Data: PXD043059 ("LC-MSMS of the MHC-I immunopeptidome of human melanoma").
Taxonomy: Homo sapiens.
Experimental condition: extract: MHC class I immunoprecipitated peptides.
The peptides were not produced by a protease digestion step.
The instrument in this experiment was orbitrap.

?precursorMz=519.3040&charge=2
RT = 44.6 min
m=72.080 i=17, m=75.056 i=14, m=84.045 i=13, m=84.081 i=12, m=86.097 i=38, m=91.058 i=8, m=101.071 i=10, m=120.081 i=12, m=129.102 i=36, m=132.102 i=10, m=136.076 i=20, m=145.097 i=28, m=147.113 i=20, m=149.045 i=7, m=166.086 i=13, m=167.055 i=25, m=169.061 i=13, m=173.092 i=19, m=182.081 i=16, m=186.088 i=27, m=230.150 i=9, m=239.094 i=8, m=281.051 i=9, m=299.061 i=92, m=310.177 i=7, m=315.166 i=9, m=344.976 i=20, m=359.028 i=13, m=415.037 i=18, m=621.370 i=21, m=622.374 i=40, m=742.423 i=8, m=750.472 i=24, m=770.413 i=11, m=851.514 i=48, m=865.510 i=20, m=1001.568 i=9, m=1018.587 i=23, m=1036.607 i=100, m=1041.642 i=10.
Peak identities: 182.08 y1 +Y, 310.18 y2 +K, 865.51 y7, 173.09 b2 +TA, 145.10 a2, 84.08 imm(K-NH3), 86.10 imm(L/I), 136.08 imm(Y)
Leading candidate: TASNLLKKY
Match probability: 0.90
Modifications: none
Elemental formula: C47H80N12O14
Calculated monoisotopic mass: 1036.5917 Da
Precursor mass error: +1.7 ppm
Share of listed intensity explained: 19%
Backbone bonds with an ion: 3 of 8
Precursor neutral mass: 1036.593 Da